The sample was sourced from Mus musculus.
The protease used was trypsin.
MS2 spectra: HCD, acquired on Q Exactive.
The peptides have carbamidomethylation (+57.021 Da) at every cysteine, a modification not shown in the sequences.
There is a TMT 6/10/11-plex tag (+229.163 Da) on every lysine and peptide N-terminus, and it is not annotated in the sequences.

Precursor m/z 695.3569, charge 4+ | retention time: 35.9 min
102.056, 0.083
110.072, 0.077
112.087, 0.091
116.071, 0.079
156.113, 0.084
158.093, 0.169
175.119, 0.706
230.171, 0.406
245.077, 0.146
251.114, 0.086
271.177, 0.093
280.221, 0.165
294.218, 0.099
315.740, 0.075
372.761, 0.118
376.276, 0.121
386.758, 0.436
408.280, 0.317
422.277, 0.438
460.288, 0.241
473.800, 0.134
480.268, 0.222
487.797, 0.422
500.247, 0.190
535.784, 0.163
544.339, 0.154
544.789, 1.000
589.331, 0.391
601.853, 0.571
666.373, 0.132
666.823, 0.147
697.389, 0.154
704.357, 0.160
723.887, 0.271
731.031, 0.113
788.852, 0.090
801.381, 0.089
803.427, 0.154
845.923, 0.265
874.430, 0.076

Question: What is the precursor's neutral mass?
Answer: 2777.398 Da, found by subtracting 1.00728 from the m/z and multiplying the difference by 4.

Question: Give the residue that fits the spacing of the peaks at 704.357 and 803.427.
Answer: A gap of 99.070 fits valine (V), residue mass 99.068.

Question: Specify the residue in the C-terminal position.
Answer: R, that is, arginine.

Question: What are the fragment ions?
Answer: 175.119 (y1), 460.288 (y4), 589.331 (y5), 704.357 (y6), 803.427 (y7), 480.268 (y8++), 544.789 (y9++), 666.823 (y11++), 788.852 (y13++), 294.218 (b1++), 386.758 (b3++), 422.277 (b4++), 487.797 (b5++), 544.339 (b6++), 601.853 (b7++), 666.373 (b8++), 723.887 (b9++), 845.923 (b11++), 158.093 (y1-NH3), 271.177 (y2-NH3), 535.784 (y9-H2O++), 245.077 (int(DE)), 500.247 (int(DERV)), 102.056 (imm. E), 112.087 (imm. R-NH3), 230.171 (tag ion)

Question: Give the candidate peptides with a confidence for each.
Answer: KANAMLDEDEDERVDETALR
Estimated confidence: 99%

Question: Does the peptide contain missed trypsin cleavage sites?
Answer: 2; cleavage was missed after K1 and R13.

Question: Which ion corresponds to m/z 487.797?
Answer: The peak at m/z 487.797 is the ion b5++, which here means the first 5 residues (KANAM), charge 2+.

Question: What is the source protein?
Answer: Ubiquitin-associated domain-containing protein 1 (Ubac1, Q8VDI7), residues 179 to 198.

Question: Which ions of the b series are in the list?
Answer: b1, b3, b4, b5, b6, b7, b8, b9 and b11.